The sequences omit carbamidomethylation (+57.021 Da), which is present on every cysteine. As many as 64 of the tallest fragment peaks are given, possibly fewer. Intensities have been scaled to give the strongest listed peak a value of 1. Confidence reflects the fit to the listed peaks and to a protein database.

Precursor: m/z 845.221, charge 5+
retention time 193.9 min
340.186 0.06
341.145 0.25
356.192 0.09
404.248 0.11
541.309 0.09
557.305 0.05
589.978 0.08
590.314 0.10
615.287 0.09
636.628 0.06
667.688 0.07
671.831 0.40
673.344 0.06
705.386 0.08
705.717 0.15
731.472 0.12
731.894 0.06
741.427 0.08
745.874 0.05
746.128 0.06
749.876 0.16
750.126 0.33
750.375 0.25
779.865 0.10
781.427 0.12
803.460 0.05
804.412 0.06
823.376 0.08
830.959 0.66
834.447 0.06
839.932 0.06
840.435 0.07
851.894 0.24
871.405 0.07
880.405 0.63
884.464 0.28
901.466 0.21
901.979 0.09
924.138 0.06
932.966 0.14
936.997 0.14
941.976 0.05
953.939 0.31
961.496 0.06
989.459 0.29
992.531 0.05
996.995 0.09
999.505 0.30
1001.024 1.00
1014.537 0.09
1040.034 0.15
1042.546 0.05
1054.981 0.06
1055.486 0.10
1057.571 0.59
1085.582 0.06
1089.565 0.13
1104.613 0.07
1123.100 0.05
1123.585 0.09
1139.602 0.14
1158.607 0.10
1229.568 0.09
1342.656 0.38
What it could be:
1. AQATGKPPQYIAVHVVPDQLMAFGGSSEPCALCSLHSIGK 99%
Modified residues: only the fixed ones
Elemental formula: C185H293N51O56S3
Calculated mass: 4221.0809 Da
Bonds covered: 20 of 39
Source protein: Macrophage migration inhibitory factor (MIF, P14174)
Precursor neutral mass: 4221.069 Da
Residues the ladder does not order: A1-K6, P7-H14, P17-D18, S27-E28, P29-C30, S34-L35, S37-K40
Peak identities: 341.15 (int. PDQ), 404.25 (y4), 541.31 (y5), 557.31 (b6), 667.69 (b19+++), 671.83 (y12++), 705.39 (b20+++), 705.72 (b20+++ isotope), 731.89 (b14++), 741.43 (y7), 779.87 (y14++), 781.43 (b15++), 823.38 (y15++), 830.96 (b16++), 851.89 (y16++), 871.41 (y17-H2O++), 880.41 (y17++), 901.47 (y8), 937.00 (b18++), 953.94 (y18++), 989.46 (y19++), 1001.02 (b19++), 1014.54 (y9), 1054.98 (y20++), 1055.49 (y20++ isotope), 1057.57 (b20++), 1085.58 (y10), 1123.10 (b21++), 1158.61 (b22++), 1342.66 (y12)

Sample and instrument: Biological source: Homo sapiens. Sample conditions: material: glioblastoma cell line cells. Ions fragmented via HCD.